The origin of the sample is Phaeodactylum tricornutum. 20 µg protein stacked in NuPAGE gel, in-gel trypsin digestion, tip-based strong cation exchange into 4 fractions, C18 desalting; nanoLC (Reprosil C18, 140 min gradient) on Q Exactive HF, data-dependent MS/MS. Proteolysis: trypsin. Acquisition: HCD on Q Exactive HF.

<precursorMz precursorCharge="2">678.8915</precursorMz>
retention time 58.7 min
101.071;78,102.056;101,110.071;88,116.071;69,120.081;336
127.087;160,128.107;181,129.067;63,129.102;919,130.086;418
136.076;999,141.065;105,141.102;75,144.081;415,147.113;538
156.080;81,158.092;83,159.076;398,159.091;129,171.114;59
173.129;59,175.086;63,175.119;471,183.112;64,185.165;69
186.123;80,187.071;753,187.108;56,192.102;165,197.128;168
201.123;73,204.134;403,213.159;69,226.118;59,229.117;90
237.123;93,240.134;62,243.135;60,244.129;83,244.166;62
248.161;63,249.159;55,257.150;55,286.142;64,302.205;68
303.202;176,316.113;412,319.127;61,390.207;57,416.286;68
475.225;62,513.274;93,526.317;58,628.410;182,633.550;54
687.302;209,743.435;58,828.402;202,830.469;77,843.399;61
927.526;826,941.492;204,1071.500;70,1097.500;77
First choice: KN[Deamidated]GVEADLILVGK
Conf.: 98%
PTMs: deamidation on N2
Monoisotopic mass: 1355.7660 Da
Matched intensity: 28%
Bond coverage: 6 of 12
Protein match: ATP synthase gamma chain, chloroplastic (ATPC, Q41075)
Protein's organism: Phaeodactylum tricornutum
Observed mass: 1355.768 Da
Order not fixed by the main ion series: K1-N2, G3-L8
Fragment ions:
m/z 129.102: y1-H2O
m/z 147.113: y1
m/z 130.086: y1-NH3
m/z 204.134: y2
m/z 941.492: b9
m/z 828.402: b8
m/z 303.202: y3
m/z 102.056: E immonium
m/z 244.129: b2
m/z 186.123: y2-H2O
m/z 416.286: y4
m/z 226.118: b2-H2O
m/z 187.108: y2-NH3